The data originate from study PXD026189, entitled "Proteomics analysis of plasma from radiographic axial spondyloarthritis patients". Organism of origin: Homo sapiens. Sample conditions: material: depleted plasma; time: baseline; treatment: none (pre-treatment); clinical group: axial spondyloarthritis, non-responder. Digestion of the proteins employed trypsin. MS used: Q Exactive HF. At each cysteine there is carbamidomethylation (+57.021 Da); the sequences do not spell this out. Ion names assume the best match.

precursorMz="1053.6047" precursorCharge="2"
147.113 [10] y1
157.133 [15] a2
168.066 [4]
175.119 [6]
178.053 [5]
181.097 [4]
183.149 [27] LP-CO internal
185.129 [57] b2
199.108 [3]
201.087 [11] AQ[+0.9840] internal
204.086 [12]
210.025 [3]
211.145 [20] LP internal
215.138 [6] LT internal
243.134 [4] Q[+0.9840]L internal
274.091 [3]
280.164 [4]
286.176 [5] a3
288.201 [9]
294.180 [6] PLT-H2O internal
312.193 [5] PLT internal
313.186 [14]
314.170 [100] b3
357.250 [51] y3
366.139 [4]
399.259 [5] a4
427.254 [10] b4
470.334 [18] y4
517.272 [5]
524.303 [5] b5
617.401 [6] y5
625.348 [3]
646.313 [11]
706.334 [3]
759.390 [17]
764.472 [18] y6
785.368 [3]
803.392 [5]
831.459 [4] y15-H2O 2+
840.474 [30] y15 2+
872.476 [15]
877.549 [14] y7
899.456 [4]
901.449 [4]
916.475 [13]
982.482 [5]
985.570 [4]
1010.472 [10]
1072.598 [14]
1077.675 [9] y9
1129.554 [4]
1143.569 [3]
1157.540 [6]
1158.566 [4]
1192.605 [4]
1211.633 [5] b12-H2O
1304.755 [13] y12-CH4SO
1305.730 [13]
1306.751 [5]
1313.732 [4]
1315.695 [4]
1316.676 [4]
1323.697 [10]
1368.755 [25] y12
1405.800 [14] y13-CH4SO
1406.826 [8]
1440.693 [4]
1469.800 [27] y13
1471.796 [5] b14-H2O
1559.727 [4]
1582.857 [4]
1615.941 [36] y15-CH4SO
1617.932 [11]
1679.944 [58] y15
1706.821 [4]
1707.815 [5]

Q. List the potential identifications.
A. IAQ[+0.9840]LPLTGSM[+15.9949]SIIFFLPLK (99%)

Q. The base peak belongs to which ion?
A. Assignment for m/z 314.170: b3, i.e. the first 3 residues (IAQ), charge 1+.